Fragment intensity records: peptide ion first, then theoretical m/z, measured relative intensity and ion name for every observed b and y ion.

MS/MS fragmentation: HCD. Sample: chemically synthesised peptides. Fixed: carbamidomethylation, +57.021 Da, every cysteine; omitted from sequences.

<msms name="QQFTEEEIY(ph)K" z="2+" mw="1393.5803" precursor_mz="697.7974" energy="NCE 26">
<productMz>147.113 257.124 390.142 503.227 569.739 632.269 761.312 890.354 991.402 1138.470</productMz>
<intensity>33 36 100 42 16 32 60 75 89 94</intensity>
<label>"y1" "b2" "y2" "y3" "y8(2+)" "y4" "y5" "y6" "y7" "y8"</label>
</msms>

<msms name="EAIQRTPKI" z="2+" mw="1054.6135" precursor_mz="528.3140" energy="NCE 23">
<productMz>132.102 201.087 260.197 314.171 350.193 357.250 371.732 428.274 442.230 458.297 462.767 463.793 598.331 614.398 699.378 742.457 855.541 924.526</productMz>
<intensity>8 48 7 18 5 41 4 60 6 13 100 45 15 33 58 59 22 11</intensity>
<label>"y1" "b2" "y2" "b3" "b6(2+)" "y3" "y6(2+)" "y7(2+)" "b4" "y4" "b8(2+)" "y8(2+)" "b5" "y5" "b6" "y6" "y7" "b8"</label>
</msms>

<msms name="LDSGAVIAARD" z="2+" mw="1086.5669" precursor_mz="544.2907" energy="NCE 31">
<productMz>229.118 290.146 316.150 322.690 361.183 373.172 432.220 444.209 477.772 543.277 545.304 644.373 656.361 715.410 772.431 859.463 974.490</productMz>
<intensity>52 5 8 2 15 3 58 15 1 10 100 69 2 19 27 70 27</intensity>
<label>"b2" "y2" "b3" "y6(2+)" "y3" "b4" "y4" "b5" "b10(2+)" "b6" "y5" "y6" "b7" "y7" "y8" "y9" "y10"</label>
</msms>

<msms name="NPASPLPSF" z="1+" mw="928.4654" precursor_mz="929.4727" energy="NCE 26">
<productMz>212.103 283.140 350.171 370.172 463.255 467.225 560.308 580.309 647.340 677.362 718.377 764.394 815.430</productMz>
<intensity>14 12 95 47 5 9 92 100 34 4 4 7 22</intensity>
<label>"b2" "b3" "y3" "b4" "y4" "b5" "y5" "b6" "y6" "b7" "y7" "b8" "y8"</label>
</msms>